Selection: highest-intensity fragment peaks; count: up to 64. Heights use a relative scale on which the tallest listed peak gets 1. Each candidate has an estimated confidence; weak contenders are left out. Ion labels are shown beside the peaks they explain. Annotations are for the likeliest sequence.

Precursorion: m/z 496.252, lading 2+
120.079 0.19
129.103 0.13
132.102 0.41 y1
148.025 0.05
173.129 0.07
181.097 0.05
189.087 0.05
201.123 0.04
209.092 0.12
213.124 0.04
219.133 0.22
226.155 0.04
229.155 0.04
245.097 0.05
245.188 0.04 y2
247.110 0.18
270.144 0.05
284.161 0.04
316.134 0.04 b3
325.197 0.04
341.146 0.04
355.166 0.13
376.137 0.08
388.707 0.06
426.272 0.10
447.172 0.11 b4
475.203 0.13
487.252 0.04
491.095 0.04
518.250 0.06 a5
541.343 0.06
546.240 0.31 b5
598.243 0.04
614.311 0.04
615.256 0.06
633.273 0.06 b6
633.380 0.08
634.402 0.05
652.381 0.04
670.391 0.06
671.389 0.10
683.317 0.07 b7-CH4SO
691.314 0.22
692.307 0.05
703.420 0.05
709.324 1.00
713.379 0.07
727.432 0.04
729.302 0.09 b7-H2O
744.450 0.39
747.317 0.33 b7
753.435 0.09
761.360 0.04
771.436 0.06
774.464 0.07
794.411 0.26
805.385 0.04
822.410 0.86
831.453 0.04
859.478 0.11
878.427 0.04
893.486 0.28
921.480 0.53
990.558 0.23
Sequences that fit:
1. APM[Oxidation]MVSNIL [80%]
2. APMM[Oxidation]VSNIL [20%]
Positional isomers that this scan does not fully resolve.
Protein match: Mediator of RNA polymerase II transcription subunit 14 (MED14, O60244) | Protein positions: 1411-1419 | Species: Homo sapiens | Observed mass: 990.489 Da

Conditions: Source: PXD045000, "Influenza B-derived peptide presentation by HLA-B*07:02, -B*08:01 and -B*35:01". Source organism: Homo sapiens. Protease: none. Acquisition was done on Q Exactive.